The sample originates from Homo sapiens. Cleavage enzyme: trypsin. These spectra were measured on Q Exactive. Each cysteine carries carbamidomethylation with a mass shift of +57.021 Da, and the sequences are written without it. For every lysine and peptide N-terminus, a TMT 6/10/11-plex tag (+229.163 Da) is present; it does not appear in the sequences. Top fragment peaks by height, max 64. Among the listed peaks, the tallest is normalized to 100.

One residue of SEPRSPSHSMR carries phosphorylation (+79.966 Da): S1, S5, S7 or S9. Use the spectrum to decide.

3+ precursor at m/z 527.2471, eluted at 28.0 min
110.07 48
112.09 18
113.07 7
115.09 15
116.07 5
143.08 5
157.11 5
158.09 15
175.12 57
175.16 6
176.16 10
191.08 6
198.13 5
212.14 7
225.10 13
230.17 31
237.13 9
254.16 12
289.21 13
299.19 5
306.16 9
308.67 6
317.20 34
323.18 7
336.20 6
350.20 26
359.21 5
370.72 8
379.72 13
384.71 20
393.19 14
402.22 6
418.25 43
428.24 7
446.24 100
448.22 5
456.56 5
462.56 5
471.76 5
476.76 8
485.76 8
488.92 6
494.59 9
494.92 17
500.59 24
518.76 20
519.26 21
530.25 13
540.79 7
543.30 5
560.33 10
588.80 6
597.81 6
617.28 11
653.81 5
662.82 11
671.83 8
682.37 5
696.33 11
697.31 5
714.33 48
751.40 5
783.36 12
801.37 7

Localized to S5: SEPRS[Phospho]PSHSMR. Judged by y_5+ at 617.28 and y_6+ at 714.33, the fit is to S5 and not to S7. A modification at S5 accounts for b_1+ at 317.20, b_4++ at 350.20 and b_2+ at 446.24, whereas one at S1 does not. Placement on S5 fits y_3+ at 393.19, y_4+ at 530.25 and y_6+ at 714.33; placement on S9 does not.

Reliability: secure, 99%
Assignments: imm. H at 110.07; imm. R-NH3 at 112.09; y_1-H2O+ at 157.11; y_1-NH3+ at 158.09; y_1+ at 175.12; int SH at 225.10; intact tag at 230.17; int PR at 254.16; a_1+ at 289.21; y_2+ at 306.16; b_1+ at 317.20; b_4++ at 350.20; b_5-H3PO4++ at 384.71; y_3+ at 393.19; a_2+ at 418.25; b_2-H2O+ at 428.24; b_2+ at 446.24; b_7-H3PO4++ at 476.76; precursor-H3PO4+++ at 494.59; y_9-H3PO4++ at 518.76; y_9-H3PO4++ isotope at 519.26; y_4+ at 530.25; b_3+ at 543.30; b_9-H3PO4++ at 588.80; y_5+ at 617.28; b_4-NH3+ at 682.37; y_6-H2O+ at 696.33; y_6-NH3+ at 697.31; y_6+ at 714.33; y_7-H3PO4+ at 783.36